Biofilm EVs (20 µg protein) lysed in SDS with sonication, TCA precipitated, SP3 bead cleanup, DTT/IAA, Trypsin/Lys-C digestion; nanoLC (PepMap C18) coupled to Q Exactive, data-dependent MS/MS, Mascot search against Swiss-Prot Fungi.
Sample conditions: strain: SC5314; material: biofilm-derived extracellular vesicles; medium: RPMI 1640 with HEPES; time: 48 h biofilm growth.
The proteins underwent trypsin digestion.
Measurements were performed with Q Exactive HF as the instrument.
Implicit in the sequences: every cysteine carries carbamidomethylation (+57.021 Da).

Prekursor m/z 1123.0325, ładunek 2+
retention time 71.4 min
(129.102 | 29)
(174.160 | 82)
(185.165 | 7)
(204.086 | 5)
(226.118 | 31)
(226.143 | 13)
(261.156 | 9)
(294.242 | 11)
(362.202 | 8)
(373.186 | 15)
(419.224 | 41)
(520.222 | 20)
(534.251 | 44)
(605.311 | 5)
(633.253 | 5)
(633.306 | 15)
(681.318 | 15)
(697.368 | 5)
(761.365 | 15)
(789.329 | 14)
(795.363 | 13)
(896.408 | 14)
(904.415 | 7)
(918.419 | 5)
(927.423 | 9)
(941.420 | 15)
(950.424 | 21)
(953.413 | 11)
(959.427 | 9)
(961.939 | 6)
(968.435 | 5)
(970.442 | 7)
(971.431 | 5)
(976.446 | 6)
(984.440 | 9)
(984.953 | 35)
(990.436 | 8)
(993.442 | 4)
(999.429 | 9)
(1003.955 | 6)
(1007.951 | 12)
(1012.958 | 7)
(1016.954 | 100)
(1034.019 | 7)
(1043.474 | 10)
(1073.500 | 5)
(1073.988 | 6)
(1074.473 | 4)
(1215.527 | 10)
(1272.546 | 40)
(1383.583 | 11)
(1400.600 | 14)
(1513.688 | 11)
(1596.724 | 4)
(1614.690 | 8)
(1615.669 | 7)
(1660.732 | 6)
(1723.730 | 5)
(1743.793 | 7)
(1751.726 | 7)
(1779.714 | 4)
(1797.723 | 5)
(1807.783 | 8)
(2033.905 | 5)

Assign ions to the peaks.
261.156 y3 +GGK | 362.202 y4 +T | 419.224 y5 +G | 534.251 y6 +N(+0.98) | 681.318 y7 +F | 795.363 y8 +N | 896.408 y9 +T | 1043.474 y10 +F | 1215.527 y12 +GD | 1272.546 y13 +G | 1400.600 y14 +Q | 1513.688 y15 +L | 1660.732 y16 +M(+15.99) | 1807.783 y17 +F | 968.435 y18++ +Q | 1016.954 y19++ +P | 1073.500 y20++ +I | 129.102 y1-H2O | 1383.583 y14-NH3 | 1596.724 y16-CH4SO | 1743.793 y17-CH4SO | 959.427 y18-H2O++ | 984.953 y19-CH4SO++ | 1007.951 y19-H2O++ | 185.165 a2 | 226.118 internal-PQ | 373.186 internal-PQF | 520.222 internal-PQFM(+15.99) | 633.306 internal-PQFM(+15.99)L | 761.365 internal-PQFM(+15.99)LQ

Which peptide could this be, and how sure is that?
#1 VIPQFM(+15.99)LQGGDFTNFN(+0.98)GTGGK (confidence 0.99)